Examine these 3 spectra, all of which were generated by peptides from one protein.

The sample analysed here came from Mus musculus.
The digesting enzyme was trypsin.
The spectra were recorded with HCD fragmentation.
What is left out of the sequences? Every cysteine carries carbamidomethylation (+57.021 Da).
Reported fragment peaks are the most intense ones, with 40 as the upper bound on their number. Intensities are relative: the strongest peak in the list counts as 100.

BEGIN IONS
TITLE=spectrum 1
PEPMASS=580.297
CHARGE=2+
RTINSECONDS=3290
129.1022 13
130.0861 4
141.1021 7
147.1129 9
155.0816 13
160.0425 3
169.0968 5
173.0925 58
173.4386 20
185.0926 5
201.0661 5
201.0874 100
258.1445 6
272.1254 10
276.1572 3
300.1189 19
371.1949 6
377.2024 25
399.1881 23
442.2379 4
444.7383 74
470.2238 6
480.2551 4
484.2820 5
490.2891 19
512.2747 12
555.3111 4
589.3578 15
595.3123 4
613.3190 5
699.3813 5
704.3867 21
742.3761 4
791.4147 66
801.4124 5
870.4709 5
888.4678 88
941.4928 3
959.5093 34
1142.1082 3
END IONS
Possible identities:
* AEAPSDVITEK (prob. 99%)
Peak labels:
y1: 147.1129
y2: 276.1572
y3: 377.2024
y4: 490.2891
y5: 589.3578
y6: 704.3867
y7: 791.4147
y8: 888.4678
y8²⁺: 444.7383
y9: 959.5093
y9²⁺: 480.2551
b2: 201.0874
b3: 272.1254
y1-H2O: 129.1022
y1-NH3: 130.0861
y2-H2O: 258.1445
y9-H2O: 941.4928
a2: 173.0925
int(AP-CO): 141.1021
int(AP): 169.0968
int(PS): 185.0926
int(PSD): 300.1189
int(PSDV): 399.1881
int(PSDVI): 512.2747
int(PSDVIT): 613.3190

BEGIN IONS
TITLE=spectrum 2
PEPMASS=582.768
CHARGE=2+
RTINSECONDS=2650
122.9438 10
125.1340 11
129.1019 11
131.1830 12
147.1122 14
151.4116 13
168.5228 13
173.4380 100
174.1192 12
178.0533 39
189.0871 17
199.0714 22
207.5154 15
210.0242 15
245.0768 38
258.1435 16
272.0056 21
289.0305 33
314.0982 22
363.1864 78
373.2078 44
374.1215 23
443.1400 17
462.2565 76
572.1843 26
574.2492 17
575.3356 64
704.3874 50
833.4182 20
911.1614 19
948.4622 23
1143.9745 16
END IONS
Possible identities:
* ESDEEIVSEK (prob. 99%)
Peak labels:
y1: 147.1122
y3: 363.1864
y4: 462.2565
y5: 575.3356
y6: 704.3874
y7: 833.4182
y8: 948.4622
y1-H2O: 129.1019
y2-H2O: 258.1435
b2-H2O: 199.0714
b3-H2O: 314.0982
b4-H2O: 443.1400
b5-H2O: 572.1843
a2: 189.0871
prec-NH3²⁺: 574.2492
int(DE): 245.0768
int(DEE): 374.1215

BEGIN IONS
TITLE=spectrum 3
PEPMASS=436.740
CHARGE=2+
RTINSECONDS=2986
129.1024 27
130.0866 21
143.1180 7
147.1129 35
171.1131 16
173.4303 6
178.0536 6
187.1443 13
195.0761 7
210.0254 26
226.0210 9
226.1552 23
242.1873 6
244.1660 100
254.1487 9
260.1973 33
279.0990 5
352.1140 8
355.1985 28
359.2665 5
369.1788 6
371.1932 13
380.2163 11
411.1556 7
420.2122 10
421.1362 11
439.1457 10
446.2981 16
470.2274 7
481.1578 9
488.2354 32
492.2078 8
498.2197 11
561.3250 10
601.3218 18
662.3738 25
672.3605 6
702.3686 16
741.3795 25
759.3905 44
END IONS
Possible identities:
* LGTIDEPK (prob. 99%)
Peak labels:
y1: 147.1129
y2: 244.1660
y4: 488.2354
y5: 601.3218
y6: 702.3686
y7: 759.3905
b2: 171.1131
y1-H2O: 129.1024
y1-NH3: 130.0866
y2-H2O: 226.1552
y3-H2O: 355.1985
y4-H2O: 470.2274
y7-H2O: 741.3795
y7-H2O²⁺: 371.1932
b3-H2O: 254.1487
a2: 143.1180

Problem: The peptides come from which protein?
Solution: X-linked retinitis pigmentosa GTPase regulator (Rpgr, Q9R0X5).

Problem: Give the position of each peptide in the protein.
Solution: LGTIDEPK (369-376), ESDEEIVSEK (611-620), AEAPSDVITEK (806-816).

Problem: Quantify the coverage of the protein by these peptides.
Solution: Of 1001 residues, they cover 29 (3%).